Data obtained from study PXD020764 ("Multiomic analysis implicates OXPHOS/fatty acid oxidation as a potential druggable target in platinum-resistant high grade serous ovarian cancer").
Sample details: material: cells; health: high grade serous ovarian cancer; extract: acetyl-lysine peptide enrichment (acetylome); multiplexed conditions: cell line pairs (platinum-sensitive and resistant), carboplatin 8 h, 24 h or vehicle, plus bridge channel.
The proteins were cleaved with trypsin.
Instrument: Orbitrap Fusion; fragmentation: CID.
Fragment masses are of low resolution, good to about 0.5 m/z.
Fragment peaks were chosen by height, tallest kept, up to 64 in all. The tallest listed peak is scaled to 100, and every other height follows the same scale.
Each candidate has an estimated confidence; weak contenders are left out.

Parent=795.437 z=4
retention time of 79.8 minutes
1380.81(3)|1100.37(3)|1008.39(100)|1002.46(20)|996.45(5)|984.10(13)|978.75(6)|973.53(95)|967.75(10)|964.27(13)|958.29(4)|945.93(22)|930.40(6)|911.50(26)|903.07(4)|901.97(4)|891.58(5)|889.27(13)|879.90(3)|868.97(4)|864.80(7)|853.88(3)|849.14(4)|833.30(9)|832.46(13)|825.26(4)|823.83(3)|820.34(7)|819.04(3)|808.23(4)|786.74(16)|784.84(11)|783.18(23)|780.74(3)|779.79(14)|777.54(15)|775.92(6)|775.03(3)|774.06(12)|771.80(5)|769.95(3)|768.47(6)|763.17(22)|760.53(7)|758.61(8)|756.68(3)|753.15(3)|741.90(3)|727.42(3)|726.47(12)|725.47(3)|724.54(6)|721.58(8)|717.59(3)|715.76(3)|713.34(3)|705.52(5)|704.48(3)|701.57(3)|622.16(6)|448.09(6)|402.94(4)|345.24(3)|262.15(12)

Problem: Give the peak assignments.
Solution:
262.15 → y2 +SR
448.09 → y4 +GE
705.52 → y6 +QE
758.61 → y14++
763.17 → y19+++
786.74 → y20+++ +A
345.24 → b1 +(tmt)-D
622.16 → b3 +YN
726.47 → b9++
832.46 → b11++ +LV
889.27 → b12++ +I
911.50 → b21+++
973.53 → b23+++ +GE
1002.46 → b24+++ +S
774.06 → b10-H2O++
783.18 → b10++ or b18+++
945.93 → b13++ or y24+++

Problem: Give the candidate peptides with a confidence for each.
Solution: (tmt)-DYNVTANSK(tmt)LVIITAGARQQEGESR, 99%

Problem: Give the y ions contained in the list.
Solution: y2, y4, y6, y14, y19 and y20.

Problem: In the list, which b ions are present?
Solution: b1, b3, b9, b11, b12, b21, b23 and b24.